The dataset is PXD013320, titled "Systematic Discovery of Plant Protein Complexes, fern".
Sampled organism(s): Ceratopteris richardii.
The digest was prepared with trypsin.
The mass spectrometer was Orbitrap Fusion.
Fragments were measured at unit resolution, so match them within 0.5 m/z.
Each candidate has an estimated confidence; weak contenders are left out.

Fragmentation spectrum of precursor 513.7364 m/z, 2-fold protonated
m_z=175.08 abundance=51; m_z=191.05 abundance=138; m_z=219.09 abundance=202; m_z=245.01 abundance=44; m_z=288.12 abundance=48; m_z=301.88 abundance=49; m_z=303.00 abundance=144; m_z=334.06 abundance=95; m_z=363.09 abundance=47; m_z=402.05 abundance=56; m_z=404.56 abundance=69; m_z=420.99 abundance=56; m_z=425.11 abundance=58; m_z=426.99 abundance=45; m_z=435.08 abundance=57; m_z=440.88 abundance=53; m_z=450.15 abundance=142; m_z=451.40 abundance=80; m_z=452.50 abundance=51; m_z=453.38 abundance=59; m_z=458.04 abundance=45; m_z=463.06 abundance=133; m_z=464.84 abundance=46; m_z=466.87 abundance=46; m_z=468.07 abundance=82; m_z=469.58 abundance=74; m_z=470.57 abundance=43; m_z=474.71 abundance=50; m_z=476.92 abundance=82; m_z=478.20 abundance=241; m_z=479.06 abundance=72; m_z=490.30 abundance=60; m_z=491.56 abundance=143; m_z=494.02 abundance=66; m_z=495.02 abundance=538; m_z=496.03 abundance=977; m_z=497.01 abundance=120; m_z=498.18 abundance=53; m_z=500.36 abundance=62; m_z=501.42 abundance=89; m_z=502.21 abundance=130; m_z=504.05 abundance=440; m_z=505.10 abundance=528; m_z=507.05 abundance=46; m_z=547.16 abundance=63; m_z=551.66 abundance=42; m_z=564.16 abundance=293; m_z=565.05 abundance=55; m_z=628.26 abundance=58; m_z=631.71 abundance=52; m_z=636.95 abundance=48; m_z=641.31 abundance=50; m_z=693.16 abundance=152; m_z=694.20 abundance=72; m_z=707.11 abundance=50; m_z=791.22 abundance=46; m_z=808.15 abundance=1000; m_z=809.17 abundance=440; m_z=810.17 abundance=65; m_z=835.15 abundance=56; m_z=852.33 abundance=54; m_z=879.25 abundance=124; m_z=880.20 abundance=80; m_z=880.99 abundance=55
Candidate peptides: {"FADENFQR": "firm"}
Modified residues: none
Calculated monoisotopic mass: 1025.4567 Da
Cleavages seen: 7 of 7
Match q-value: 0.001
Species: Ceratopteris richardii
Precursor neutral mass: 1025.458 Da
Order taken from the database: none
Peak identities: 808.15 (y6), 505.10 (parent-H2O^2), 809.17 (y6 M+1), 564.16 (y4), 219.09 (b2), 693.16 (y5), 303.00 (y2), 450.15 (y3), 191.05 (a2), 463.06 (b4), 879.25 (y7), 334.06 (b3), 880.20 (y7 M+1), 694.20 (y5 M+1), 404.56 (y6^2), 547.16 (y4-NH3), 435.08 (a4), 835.15 (b7-NH3), 565.05 (y4 M+1), 852.33 (b7), 175.08 (y1), 707.11 (b6-NH3), 791.22 (y6-NH3)